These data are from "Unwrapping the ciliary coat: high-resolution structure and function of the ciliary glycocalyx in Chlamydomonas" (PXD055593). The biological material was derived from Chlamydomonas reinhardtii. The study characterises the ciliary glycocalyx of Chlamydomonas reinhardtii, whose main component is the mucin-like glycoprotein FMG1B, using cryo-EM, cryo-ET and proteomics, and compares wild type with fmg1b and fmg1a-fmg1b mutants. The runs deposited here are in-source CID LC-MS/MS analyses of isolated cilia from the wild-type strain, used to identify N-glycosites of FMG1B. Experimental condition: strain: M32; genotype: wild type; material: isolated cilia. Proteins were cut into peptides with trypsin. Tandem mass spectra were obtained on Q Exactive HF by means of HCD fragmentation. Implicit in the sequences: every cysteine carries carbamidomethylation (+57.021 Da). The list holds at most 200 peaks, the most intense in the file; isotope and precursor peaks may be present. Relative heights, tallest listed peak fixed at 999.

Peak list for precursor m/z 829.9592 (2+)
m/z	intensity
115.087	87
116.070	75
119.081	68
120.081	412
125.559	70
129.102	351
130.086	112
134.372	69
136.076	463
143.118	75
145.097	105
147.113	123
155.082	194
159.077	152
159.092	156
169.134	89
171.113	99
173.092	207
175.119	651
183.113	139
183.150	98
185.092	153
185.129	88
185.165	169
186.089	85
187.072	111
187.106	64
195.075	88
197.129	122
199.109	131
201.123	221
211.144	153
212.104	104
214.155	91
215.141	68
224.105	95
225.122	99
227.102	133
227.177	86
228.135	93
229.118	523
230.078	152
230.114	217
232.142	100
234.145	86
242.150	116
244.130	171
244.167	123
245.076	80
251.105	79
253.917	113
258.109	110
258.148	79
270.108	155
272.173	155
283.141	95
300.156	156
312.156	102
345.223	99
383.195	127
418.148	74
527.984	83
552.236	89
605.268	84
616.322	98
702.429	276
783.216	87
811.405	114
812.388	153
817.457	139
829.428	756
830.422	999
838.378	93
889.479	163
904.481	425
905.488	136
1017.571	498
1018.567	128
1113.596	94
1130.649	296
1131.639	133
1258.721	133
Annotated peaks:
129.102 → y1-H2O
130.086 → y1-NH3
147.113 → y1
201.123 → a2
229.118 → b2
300.156 → b3
383.195 → b4-H2O
702.429 → y6
817.457 → y7
904.481 → y8
905.488 → y8 isotope
1017.571 → y9
1018.567 → y9 isotope
1130.649 → y10
1258.721 → y11
Proposed peptide: LDATQLLSDTANLRK
Confidence: 99%
PTMs: none
Elemental formula: C70H123N21O25
Theoretical neutral mass: 1657.8999 Da
Mass error: +2.4 ppm
Intensity explained: 26%
Bonds covered: 9 of 14
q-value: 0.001
Observed mass: 1657.904 Da
Order not shown by the fragments: L1-D2, T10-R14